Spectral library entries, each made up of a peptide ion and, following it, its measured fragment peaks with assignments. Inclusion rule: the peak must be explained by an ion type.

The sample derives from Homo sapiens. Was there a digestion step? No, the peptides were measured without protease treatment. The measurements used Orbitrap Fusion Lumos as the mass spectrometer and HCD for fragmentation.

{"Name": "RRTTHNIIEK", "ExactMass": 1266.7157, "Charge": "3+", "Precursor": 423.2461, "ms2": [[110.071, 6, "H immonium"], [129.102, 49, "y1-H2O"], [130.086, 38, "y1-NH3"], [147.113, 35, "y1"], [258.145, 23, "y2-H2O"], [276.156, 12, "y2"], [318.171, 3, "b5-NH3^2"], [326.685, 7, "b5^2"], [375.193, 23, "b6-NH3^2"], [383.707, 75, "b6^2"], [389.240, 4, "y3"], [417.244, 8, "precursor-H2O^3"], [417.573, 14, "precursor-NH3^3"], [431.241, 4, "b7-H2O^2"], [431.736, 16, "b7-NH3^2"], [440.249, 100, "b7^2"], [488.277, 4, "b8-NH3^2"], [496.791, 54, "b8^2"], [547.315, 30, "y9-H2O^2"], [561.312, 75, "b9^2"]]}
How sure: confident, 99%

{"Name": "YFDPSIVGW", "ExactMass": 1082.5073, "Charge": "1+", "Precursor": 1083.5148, "ms2": [[120.081, 7, "F immonium"], [136.076, 39, "Y immonium"], [159.092, 6, "W immonium"], [262.118, 11, "y2"], [270.181, 22, "internal-IVG"], [280.165, 81, "internal-PSI-H2O"], [282.109, 54, "internal-DPS-H2O"], [283.144, 29, "a2"], [298.176, 100, "internal-PSI"], [300.119, 21, "internal-DPS"], [311.139, 17, "b2"], [361.186, 11, "y3"], [397.243, 38, "internal-PSIV"], [413.202, 14, "internal-DPSI"], [426.166, 66, "b3"], [582.255, 11, "a5"], [592.240, 24, "b5-H2O"], [610.254, 17, "b5"], [658.356, 18, "y6"], [705.327, 18, "b6-H2O"], [723.333, 31, "b6"], [822.403, 13, "b7"]]}
How sure: confident, 99%

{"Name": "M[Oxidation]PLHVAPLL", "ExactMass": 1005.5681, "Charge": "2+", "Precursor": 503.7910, "ms2": [[132.102, 20, "y1"], [183.149, 22, "internal-PL-CO"], [211.144, 16, "internal-PL"], [237.135, 2, "internal-HV"], [245.095, 2, "b2"], [245.186, 5, "y2"], [268.166, 3, "internal-VAP"], [297.657, 8, "b5^2"], [308.171, 2, "internal-HVA"], [333.175, 32, "b6^2"], [342.238, 20, "y3"], [358.179, 3, "b3"], [381.702, 26, "b7^2"], [413.276, 2, "y4"], [421.255, 2, "internal-LHVA"], [467.243, 2, "a4"], [495.238, 14, "b4"], [518.309, 7, "internal-PLHVA"], [530.309, 3, "b5-CH4SO"], [566.312, 5, "a5"], [576.297, 2, "b5-H2O"], [594.308, 15, "b5"], [601.346, 14, "b6-CH4SO"], [637.350, 6, "a6"], [647.333, 5, "b6-H2O"], [665.344, 100, "b6"], [762.397, 3, "b7"], [811.483, 6, "b8-CH4SO"], [847.487, 4, "a8"], [875.481, 21, "b8"]]}
How sure: confident, 99%

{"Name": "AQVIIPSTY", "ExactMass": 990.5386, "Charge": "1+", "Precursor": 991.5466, "ms2": [[136.076, 2, "Y immonium"], [157.097, 3, "internal-PS-CO"], [167.082, 3, "internal-PS-H2O"], [171.076, 2, "internal-ST-H2O"], [182.081, 3, "y1"], [185.092, 6, "internal-PS"], [185.164, 3, "internal-VI-CO"], [189.087, 3, "internal-ST"], [199.181, 2, "internal-II-CO"], [200.103, 39, "b2"], [200.139, 3, "internal-QV-CO"], [211.144, 1, "internal-IP"], [213.160, 9, "internal-VI"], [227.176, 3, "internal-II"], [228.134, 4, "internal-QV"], [265.118, 8, "y2-H2O"], [268.129, 9, "internal-PST-H2O"], [271.176, 2, "a3"], [283.128, 13, "y2"], [286.140, 6, "internal-PST"], [299.171, 100, "b3"], [326.244, 3, "internal-VII"], [341.219, 3, "internal-QVI"], [370.161, 3, "y3"], [384.260, 15, "a4"], [395.229, 3, "b4-NH3"], [412.255, 48, "b4"], [449.204, 4, "y4-H2O"], [467.214, 30, "y4"], [497.343, 3, "a5"], [525.340, 3, "b5"], [580.298, 6, "y5"]]}
How sure: confident, 99%